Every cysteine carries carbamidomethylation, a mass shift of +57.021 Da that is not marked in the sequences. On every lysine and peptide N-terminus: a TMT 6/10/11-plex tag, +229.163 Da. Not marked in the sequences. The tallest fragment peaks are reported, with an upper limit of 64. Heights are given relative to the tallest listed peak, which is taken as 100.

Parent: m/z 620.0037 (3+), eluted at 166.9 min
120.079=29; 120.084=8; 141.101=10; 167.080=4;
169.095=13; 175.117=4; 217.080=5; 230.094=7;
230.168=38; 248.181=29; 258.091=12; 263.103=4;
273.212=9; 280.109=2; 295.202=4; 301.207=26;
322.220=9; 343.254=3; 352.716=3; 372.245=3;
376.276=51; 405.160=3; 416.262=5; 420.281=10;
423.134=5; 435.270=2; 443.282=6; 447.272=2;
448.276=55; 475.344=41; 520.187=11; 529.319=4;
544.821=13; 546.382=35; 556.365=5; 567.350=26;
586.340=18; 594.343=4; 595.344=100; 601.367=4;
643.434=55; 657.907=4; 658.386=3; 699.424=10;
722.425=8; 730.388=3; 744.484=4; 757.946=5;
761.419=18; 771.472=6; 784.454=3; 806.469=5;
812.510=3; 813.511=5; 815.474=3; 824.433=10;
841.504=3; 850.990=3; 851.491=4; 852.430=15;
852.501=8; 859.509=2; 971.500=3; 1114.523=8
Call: AFFPCFDTPAVK
Estimated probability: 99%
PTMs: only the fixed ones
Molecular formula: C83[13C]8H134N16[15N]2O21S
Stretches of unproven order: P4-C5
Fragment annotation: 120.079 Imm-F; 141.101 int(PA-CO); 169.095 int(PA); 217.080 int(DT); 230.094 int(PC-CO); 230.168 cleaved tag; 258.091 int(PC); 263.103 int(FD); 273.212 a1; 301.207 b1; 322.220 y4++; 376.276 y1; 405.160 int(FPC); 420.281 a2; 423.134 int(CFD); 448.276 b2; 475.344 y2; 520.187 int(PCFD); 546.382 y3; 567.350 a3; 595.344 b3; 643.434 y4; 744.484 y5; 824.433 a5; 841.504 y6-H2O; 852.430 b5; 859.509 y6; 1114.523 b7

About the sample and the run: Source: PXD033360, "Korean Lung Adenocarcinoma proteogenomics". Biological source: Homo sapiens. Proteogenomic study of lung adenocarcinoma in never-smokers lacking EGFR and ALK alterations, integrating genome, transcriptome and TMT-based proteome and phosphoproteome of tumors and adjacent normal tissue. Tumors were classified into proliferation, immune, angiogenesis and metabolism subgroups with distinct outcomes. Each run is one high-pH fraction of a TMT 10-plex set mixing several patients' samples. The proteins were cleaved with trypsin. Fragment spectra were generated by HCD and measured on Q Exactive.